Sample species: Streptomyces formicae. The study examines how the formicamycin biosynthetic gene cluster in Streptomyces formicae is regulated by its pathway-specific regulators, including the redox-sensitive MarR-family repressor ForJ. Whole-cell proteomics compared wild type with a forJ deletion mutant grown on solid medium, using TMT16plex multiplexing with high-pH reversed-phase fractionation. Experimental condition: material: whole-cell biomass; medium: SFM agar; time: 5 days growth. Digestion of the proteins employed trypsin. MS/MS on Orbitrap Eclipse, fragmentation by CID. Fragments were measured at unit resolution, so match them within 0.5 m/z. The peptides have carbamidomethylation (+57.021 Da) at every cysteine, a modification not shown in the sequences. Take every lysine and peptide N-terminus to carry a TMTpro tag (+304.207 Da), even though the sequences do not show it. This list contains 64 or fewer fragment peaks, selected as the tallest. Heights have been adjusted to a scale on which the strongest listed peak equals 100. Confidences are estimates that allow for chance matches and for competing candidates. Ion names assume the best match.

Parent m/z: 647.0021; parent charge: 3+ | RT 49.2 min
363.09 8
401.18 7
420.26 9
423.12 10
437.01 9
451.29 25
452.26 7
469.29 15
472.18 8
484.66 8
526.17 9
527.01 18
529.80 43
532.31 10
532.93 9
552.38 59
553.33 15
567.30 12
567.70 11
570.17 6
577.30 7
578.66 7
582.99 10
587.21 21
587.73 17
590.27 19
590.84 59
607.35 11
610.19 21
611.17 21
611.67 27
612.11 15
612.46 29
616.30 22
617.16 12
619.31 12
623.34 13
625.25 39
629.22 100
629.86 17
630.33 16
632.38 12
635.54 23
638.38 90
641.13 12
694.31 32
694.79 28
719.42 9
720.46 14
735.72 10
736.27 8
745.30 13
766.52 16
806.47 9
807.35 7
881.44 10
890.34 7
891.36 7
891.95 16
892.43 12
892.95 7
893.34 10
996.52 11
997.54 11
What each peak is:
y1 +K: 451.29
y2 +T: 552.38
y4 +DV: 766.52
y5 +D: 881.44
y6 +D: 996.52
y7^2 +H: 567.30
b1 +D: 420.26
b4 +IDA: 719.42
b5 +S: 806.47
b6^2 +H: 472.18
b7^2 +D: 529.80
b8^2 +D: 587.21
b10^2 +DV: 694.31
precursor-H2O^3: 641.13
y1 M+1: 452.26
y2 M+1: 553.33
Candidate: DIDASHDDDVTK (0.99)
Mods: only the fixed ones | Precursor mass error: +0.9 ppm | Bond coverage: 8 of 11 | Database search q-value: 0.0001 | Neutral mass: 1937.984 Da